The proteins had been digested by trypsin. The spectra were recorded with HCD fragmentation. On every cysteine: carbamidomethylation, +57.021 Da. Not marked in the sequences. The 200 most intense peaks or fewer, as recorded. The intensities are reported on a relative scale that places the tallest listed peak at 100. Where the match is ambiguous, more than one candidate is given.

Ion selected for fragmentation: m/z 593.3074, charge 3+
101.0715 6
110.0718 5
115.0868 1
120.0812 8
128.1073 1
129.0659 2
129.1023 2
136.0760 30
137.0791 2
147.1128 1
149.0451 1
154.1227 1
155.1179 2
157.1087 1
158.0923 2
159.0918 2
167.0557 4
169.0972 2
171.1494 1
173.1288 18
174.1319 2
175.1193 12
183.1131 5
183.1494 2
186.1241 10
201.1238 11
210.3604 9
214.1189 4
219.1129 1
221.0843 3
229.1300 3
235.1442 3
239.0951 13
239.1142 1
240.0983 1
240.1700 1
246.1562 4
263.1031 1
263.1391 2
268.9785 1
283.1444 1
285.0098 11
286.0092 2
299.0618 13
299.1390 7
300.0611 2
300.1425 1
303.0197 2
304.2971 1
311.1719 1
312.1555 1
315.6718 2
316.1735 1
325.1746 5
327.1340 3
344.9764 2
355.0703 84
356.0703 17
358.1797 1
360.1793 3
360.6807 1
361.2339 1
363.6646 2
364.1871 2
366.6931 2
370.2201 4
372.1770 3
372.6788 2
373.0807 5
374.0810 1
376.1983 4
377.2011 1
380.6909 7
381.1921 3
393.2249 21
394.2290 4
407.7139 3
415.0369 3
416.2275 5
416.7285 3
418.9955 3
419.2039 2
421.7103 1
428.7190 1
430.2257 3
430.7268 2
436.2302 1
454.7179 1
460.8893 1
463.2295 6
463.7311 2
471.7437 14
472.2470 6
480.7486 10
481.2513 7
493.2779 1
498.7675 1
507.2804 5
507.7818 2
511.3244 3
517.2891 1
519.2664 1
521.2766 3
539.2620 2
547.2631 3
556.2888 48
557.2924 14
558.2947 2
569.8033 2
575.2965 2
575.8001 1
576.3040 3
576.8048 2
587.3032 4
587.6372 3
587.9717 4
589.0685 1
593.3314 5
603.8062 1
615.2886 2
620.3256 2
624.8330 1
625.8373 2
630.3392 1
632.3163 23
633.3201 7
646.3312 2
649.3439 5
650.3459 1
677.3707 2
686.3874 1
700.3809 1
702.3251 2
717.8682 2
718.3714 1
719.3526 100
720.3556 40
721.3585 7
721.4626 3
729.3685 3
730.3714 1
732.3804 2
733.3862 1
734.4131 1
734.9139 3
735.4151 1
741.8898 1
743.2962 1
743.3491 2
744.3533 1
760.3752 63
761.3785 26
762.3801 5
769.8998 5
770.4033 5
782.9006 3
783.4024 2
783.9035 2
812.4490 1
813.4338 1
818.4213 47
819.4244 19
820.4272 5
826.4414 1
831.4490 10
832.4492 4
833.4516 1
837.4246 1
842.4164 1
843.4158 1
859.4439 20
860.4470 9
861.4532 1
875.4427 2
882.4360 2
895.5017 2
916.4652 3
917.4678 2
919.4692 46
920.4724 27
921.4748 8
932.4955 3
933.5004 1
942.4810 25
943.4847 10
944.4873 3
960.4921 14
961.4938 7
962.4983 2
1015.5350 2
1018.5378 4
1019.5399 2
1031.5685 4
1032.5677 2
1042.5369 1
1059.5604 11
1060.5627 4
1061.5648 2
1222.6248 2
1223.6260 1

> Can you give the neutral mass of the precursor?
1776.900 Da [(m/z − 1.00728) × 3].

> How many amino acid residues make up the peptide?
14 amino acid residues.

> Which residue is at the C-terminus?
It is arginine (R).

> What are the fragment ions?
| m/z | ion |
|---|---|
| 175.1193 | y1 +R |
| 246.1562 | y2 +A |
| 393.2249 | y3 +F |
| 556.2888 | y4 +Y |
| 719.3526 | y5 +Y |
| 360.1793 | y5²⁺ |
| 818.4213 | y6 +V |
| 919.4692 | y7 +T |
| 1018.5378 | y8 +V |
| 782.9006 | y12²⁺ |
| 214.1189 | b2 +NV |
| 370.2201 | b3 +R |
| 517.2891 | b4 +F |
| 632.3163 | b5 +D |
| 760.3752 | b6 +Q |
| 380.6909 | b6²⁺ |
| 859.4439 | b7 +V |
| 430.2257 | b7²⁺ |
| 960.4921 | b8 +T |
| 480.7486 | b8²⁺ |
| 1059.5604 | b9 +V |
| 1222.6248 | b10 +Y |
| 157.1087 | y1-H2O |
| 158.0923 | y1-NH3 |
| 229.1300 | y2-NH3 |
| 376.1983 | y3-NH3 |
| 539.2620 | y4-NH3 |
| 702.3251 | y5-NH3 |
| 615.2886 | b5-NH3 |
| 743.3491 | b6-NH3 |
| 372.1770 | b6-NH3²⁺ |
| 842.4164 | b7-NH3 |
| 421.7103 | b7-NH3²⁺ |
| 942.4810 | b8-H2O |
| 471.7437 | b8-H2O²⁺ |
| 1042.5369 | b9-NH3 |
| 521.2766 | b9-H2O²⁺ |
| 186.1241 | a2 |
| 732.3804 | a6 |
| 831.4490 | a7 |
| 932.4955 | a8 |
| 1031.5685 | a9 |
| 587.3032 | precursor-H2O³⁺ |
| 173.1288 | int. VT-CO |
| 183.1131 | int. VT-H2O |
| 201.1238 | int. VT |
| 219.1129 | int. FA |
| 235.1442 | int. VY-CO |
| 263.1031 | int. FD |
| 263.1391 | int. VY |
| 299.1390 | int. YY-CO |
| 327.1340 | int. YY |
| 364.1871 | int. TVY |
| 419.2039 | int. RFD |
| 547.2631 | int. RFDQ |
| 101.0715 | imm. Q |
| 120.0812 | imm. F |
| 136.0760 | imm. Y |
| 137.0791 | imm. Y isotope |
| 174.1319 | int. VT-CO isotope |
| 300.1425 | int. YY-CO isotope |
| 360.6807 | y5²⁺ isotope |
| 372.6788 | b6-NH3²⁺ isotope |
| 377.2011 | y3-NH3 isotope |
| 381.1921 | b6²⁺ isotope |
| 394.2290 | y3 isotope |
| 430.7268 | b7²⁺ isotope |
| 472.2470 | b8-H2O²⁺ isotope |
| 481.2513 | b8²⁺ isotope |
| 557.2924 | y4 isotope |
| 558.2947 | y4 2nd isotope |
| 587.6372 | precursor-H2O³⁺ isotope |
| 587.9717 | precursor-H2O³⁺ 2nd isotope |
| 633.3201 | b5 isotope |
| 720.3556 | y5 isotope |
| 721.3585 | y5 2nd isotope |
| 733.3862 | a6 isotope |
| 744.3533 | b6-NH3 isotope |
| 761.3785 | b6 isotope |
| 762.3801 | b6 2nd isotope |
| 783.4024 | y12²⁺ isotope |
| 783.9035 | y12²⁺ 2nd isotope |
| 819.4244 | y6 isotope |
| 820.4272 | y6 2nd isotope |
| 832.4492 | a7 isotope |
| 833.4516 | a7 2nd isotope |
| 860.4470 | b7 isotope |
| 861.4532 | b7 2nd isotope |
| 920.4724 | y7 isotope |
| 921.4748 | y7 2nd isotope |
| 933.5004 | a8 isotope |
| 943.4847 | b8-H2O isotope |
| 944.4873 | b8-H2O 2nd isotope |
| 961.4938 | b8 isotope |
| 962.4983 | b8 2nd isotope |
| 1019.5399 | y8 isotope |
| 1032.5677 | a9 isotope |
| 1060.5627 | b9 isotope |
| 1061.5648 | b9 2nd isotope |
| 1223.6260 | b10 isotope |

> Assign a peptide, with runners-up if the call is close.
NVRFDQVTVYYFAR (prob. 0.99)

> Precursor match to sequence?
theoretical_mz=593.3055; error=+3.2 ppm.

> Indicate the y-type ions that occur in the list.
y1, y2, y3, y4, y5, y6, y7, y8 and y12.

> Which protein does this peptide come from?
Cysteine/serine-rich nuclear protein 2 (CSRNP2, Q9H175), residues 65 to 78.